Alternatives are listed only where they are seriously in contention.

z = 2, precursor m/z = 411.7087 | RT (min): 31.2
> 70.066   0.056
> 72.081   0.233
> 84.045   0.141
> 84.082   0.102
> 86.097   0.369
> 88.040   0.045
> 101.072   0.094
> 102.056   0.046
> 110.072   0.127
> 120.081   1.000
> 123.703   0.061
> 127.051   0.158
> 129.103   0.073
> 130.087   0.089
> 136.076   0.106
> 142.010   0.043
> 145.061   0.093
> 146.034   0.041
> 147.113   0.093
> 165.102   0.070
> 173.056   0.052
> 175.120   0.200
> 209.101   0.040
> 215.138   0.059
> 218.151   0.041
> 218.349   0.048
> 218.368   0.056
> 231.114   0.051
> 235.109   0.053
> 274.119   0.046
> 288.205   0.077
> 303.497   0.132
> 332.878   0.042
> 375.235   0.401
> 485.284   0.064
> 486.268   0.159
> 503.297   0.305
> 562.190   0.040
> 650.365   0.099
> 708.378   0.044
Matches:
- GDFQSLR - secure, 99%
Mods: none
Chemical formula: C35H55N11O12
Precursor mass error: -0.4 ppm
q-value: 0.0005
Source protein: Calpain-B (CalpB, Q9VT65)
Protein positions: 244-250
Species: Drosophila melanogaster
Precursor neutral mass: 821.403 Da
Order not fixed by the main ion series: G1-D2
Explained peaks: 84.045 -> imm(Q-NH3) | 86.097 -> imm(L/I) | 88.040 -> imm(D) | 101.072 -> imm(Q) | 120.081 -> imm(F) | 145.061 -> a(2) | 173.056 -> b(2) | 175.120 -> y(1) | 288.205 -> y(2) | 375.235 -> y(3) | 485.284 -> y(4)-H2O | 486.268 -> y(4)-NH3 | 503.297 -> y(4) | 650.365 -> y(5)

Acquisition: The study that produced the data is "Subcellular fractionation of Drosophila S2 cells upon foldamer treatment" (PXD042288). Sample species: Drosophila melanogaster. Cells were separated with a subcellular protein fractionation kit with an adapted MNase step, then digested by iST with SP3. Peptides were run on nanoLC C18 with a 50-min gradient and DDA on a Q Exactive HF or Orbitrap Exploris 480. Sample details: material: cultured cells; medium: Schneider's Drosophila medium; time: 48 h. Digestion: trypsin. Acquisition: HCD on Q Exactive HF.